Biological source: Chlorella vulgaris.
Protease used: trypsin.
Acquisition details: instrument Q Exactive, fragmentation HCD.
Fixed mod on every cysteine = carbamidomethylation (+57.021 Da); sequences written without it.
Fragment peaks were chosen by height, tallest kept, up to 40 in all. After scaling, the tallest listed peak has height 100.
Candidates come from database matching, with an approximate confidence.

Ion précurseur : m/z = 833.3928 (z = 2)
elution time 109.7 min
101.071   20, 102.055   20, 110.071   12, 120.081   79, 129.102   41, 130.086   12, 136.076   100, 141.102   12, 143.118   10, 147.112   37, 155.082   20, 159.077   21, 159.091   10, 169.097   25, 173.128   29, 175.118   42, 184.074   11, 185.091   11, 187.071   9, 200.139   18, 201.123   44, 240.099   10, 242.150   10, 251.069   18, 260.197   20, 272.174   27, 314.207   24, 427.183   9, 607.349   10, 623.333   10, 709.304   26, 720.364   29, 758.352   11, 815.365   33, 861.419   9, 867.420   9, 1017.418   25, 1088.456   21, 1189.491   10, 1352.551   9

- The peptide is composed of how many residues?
  Residue count: 15.

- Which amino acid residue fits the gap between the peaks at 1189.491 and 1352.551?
  The interval measures 163.060 and matches tyrosine (Y), residue mass 163.063.

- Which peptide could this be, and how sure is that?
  {"SIIYTASN[+0.9840]GFFSSDR": "very likely, 95%"}

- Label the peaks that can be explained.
  120.08 [imm F] | 136.08 [imm Y] | 159.08 [internal AS] | 173.13 [a2] | 175.12 [y1] | 201.12 [b2] | 314.21 [b3] | 758.35 [y6] | 815.37 [y7] | 1017.42 [y9] | 1088.46 [y10] | 1189.49 [y11] | 1352.55 [y12]

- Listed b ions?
  b2 and b3.